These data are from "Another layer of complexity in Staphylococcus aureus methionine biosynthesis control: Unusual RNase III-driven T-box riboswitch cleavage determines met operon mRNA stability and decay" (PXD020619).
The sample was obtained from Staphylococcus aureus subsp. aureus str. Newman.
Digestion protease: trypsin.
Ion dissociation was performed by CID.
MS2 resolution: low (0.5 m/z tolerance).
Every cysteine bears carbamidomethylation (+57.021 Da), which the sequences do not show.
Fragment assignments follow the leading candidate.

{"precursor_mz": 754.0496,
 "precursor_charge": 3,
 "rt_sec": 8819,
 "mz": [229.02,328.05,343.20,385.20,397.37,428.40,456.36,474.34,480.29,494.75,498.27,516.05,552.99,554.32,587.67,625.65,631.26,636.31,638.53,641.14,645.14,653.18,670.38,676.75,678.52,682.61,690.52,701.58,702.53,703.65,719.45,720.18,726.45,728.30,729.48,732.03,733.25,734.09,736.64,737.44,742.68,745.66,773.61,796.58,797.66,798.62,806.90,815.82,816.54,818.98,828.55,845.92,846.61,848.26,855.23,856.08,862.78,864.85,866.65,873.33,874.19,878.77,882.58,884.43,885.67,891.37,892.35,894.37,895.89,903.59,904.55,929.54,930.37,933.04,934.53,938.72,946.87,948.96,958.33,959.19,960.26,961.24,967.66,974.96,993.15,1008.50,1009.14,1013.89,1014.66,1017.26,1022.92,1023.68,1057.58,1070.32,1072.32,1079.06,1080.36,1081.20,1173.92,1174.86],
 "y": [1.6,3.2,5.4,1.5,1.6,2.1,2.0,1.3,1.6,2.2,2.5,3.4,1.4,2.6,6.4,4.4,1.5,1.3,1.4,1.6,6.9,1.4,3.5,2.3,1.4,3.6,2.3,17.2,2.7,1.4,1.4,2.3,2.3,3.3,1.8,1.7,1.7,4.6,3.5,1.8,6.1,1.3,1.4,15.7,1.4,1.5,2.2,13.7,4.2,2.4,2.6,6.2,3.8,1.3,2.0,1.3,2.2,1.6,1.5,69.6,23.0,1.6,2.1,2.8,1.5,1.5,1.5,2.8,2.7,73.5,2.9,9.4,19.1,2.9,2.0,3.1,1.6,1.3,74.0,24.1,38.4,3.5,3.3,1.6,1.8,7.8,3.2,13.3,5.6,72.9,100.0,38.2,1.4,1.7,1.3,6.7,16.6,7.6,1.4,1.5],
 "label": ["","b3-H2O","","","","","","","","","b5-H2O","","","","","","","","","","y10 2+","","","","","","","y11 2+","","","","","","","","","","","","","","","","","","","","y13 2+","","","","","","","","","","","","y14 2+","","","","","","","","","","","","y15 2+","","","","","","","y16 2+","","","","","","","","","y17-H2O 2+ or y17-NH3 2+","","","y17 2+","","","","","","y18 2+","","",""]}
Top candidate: TDEGLDEVIDWIERDTLLK
How sure: almost certain
Alternatives: none
Formula: C99H158N24O36 | Cleavages seen: 8 of 18 | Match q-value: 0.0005 | Protein: Urease accessory protein UreG (ureG, A6QJD3) | Position in protein: 183-201 | Precursor neutral mass: 2259.127 Da | Residues the ladder does not order: E7-V8, D10-K19